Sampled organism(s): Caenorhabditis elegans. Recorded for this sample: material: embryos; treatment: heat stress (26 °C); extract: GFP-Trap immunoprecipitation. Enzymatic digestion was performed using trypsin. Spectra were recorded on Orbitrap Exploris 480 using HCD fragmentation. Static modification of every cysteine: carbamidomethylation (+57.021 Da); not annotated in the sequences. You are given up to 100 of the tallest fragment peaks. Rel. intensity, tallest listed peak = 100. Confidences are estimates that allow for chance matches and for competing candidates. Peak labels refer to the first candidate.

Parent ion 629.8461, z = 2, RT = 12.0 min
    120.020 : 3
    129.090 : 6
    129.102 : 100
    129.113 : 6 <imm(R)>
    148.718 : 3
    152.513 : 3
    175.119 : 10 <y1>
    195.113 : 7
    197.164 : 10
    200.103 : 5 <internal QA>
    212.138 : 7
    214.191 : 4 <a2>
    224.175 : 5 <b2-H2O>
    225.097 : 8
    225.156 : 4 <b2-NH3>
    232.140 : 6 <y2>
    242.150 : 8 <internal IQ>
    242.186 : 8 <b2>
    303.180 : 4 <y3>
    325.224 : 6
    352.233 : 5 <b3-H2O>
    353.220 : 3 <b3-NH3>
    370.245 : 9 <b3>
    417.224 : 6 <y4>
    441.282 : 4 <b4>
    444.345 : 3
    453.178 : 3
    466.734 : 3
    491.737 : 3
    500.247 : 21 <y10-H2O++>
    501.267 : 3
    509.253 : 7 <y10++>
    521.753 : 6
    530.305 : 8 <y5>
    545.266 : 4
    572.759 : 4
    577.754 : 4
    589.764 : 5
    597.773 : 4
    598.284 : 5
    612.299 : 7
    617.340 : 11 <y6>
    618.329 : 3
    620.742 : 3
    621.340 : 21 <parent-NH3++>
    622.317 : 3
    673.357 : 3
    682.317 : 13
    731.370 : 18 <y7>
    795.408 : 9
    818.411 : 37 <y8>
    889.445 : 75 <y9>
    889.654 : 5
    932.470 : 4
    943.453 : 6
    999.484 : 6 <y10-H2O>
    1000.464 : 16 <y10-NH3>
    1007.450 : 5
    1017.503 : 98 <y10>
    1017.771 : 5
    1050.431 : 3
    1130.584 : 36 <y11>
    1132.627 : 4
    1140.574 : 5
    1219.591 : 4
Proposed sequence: KIQASNSLNAGR (prob. 99%)
PTMs: none; Theoretical neutral mass: 1257.6789 Da; Precursor mass error: -1.0 ppm; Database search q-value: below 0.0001; Protein match: V-type proton ATPase subunit E (vha-8, Q95X44); Position in protein: 69-80; Observed mass: 1257.678 Da